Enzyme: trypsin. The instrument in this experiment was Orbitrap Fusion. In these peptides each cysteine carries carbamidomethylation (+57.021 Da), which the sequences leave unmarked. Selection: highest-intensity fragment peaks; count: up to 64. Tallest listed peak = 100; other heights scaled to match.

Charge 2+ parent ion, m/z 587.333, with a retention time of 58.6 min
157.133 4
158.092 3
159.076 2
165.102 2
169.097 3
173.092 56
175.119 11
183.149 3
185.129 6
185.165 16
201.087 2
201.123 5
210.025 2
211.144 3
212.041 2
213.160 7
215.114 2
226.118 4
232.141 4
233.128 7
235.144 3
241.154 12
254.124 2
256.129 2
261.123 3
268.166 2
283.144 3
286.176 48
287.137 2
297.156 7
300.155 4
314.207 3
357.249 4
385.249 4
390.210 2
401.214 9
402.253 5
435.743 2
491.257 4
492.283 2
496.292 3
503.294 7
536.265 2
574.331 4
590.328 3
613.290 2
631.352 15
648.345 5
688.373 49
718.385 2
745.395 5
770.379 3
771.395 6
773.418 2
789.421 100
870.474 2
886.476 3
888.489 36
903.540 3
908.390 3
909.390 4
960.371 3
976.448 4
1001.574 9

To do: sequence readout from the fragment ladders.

Neutral mass 1172.651 Da (precursor m/z 587.333, 2+).

Beginning at water plus a proton (19.018), read the y ions from the C-terminus:
y1 175.119: +156.101 = R
y2 232.141: +57.022 = G
y ion 503.294: +271.153 = an unresolved gap
y ion 574.331: +71.037 = A
y ion 631.352: +57.021 = G
y ion 688.373: +57.021 = G
y ion 789.421: +101.048 = T
y ion 888.489: +99.068 = V
y ion 1001.574: +113.085 = L/I
MH+ minus the last y ion: 172.08 = a gap that fits A + T (order open)

Series: b; read from: N-terminus; start: a proton (1.007):
b2 173.092: +172.085 = a gap that fits A + T (order open)
b3 286.176: +113.084 = L/I
b4 385.249: +99.073 = V

That gives <172.085>LVTGGA<271.153>GR; these steps do not settle the rest. Leu and Ile weigh the same, so both are written L.

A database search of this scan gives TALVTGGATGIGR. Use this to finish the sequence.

- TA: calculated 172.085, observed 172.085
- TGI: calculated 271.153, observed 271.153
Its calculated mass is 1172.651 Da, and the precursor gives 1172.651.

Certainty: 0.99
Fragment matches:
175.119  y(1)
232.141  y(2)
503.294  y(5)
574.331  y(6)
631.352  y(7)
688.373  y(8)
789.421  y(9)
888.489  y(10)
1001.574  y(11)
173.092  b(2)
286.176  b(3)
385.249  b(4)
158.092  y(1)-NH3
215.114  y(2)-NH3
870.474  y(10)-H2O
435.743  y(10)-H2O^2
492.283  y(11)-H2O^2
268.166  b(3)-H2O
357.249  a(4)
157.133  int. AL-CO
159.076  int. TG
185.129  int. AL
185.165  int. LV-CO
201.123  int. VT
213.160  int. LV
287.137  int. TGGA
314.207  int. LVT